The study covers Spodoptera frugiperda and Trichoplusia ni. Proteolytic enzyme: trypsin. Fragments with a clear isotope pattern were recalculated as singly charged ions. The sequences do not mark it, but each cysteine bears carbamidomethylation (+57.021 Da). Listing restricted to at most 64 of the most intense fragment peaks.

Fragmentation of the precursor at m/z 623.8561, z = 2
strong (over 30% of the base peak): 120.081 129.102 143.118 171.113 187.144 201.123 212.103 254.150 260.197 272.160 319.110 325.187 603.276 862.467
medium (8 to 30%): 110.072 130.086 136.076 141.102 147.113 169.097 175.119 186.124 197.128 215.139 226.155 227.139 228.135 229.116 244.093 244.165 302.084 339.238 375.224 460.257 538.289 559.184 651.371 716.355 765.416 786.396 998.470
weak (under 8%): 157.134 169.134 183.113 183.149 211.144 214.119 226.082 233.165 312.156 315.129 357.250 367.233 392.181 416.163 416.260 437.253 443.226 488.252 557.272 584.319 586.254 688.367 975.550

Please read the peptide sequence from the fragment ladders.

Taking the precursor at m/z 623.8561 with its charge of 2+, we get a neutral mass of 1245.698 Da.

y series, C-terminal residue first, counted from water plus a proton (19.018):
y1 147.113: +128.095 = K
y2 260.197: +113.084 = L/I
y3 375.224: +115.027 = D
y4 538.289: +163.065 = Y
y5 651.371: +113.082 = L/I
y6 765.416: +114.045 = N
y7 862.467: +97.051 = P
y8 975.550: +113.083 = L/I
The whole peptide (MH+) lies 271.15 above the last y ion, matching an unresolved gap

b ladder from the N-terminus, baseline proton = 1.007:
b2 171.113: +170.106 = a gap that could be A + V, or G + L/I
b3 272.160: +101.047 = T

What the steps support is [gap 170.106]TLPNLYDLK; they leave the rest open. Mass does not tell L from I, so L stands for either.

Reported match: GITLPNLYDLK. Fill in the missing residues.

GI weighs 170.106, for the gap of 170.106.
Peptide mass: 1245.697 Da (calculated).

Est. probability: 0.99
Peak assignments: 147.113: y1 | 260.197: y2 | 375.224: y3 | 538.289: y4 | 651.371: y5 | 765.416: y6 | 862.467: y7 | 975.550: y8 | 171.113: b2 | 272.160: b3 | 129.102: y1-H2O | 130.086: y1-NH3 | 254.150: b3-H2O | 367.233: b4-H2O | 143.118: a2 | 244.165: a3 | 183.149: internal LP-CO | 187.144: internal IT-CO | 197.128: internal IT-H2O | 201.123: internal DL-CO | 211.144: internal LP | 212.103: internal PN | 215.139: internal IT | 228.135: internal NL | 229.116: internal DL | 325.187: internal LPN | 392.181: internal LYD | 488.252: internal PNLY | 603.276: internal PNLYD | 136.076: immonium Y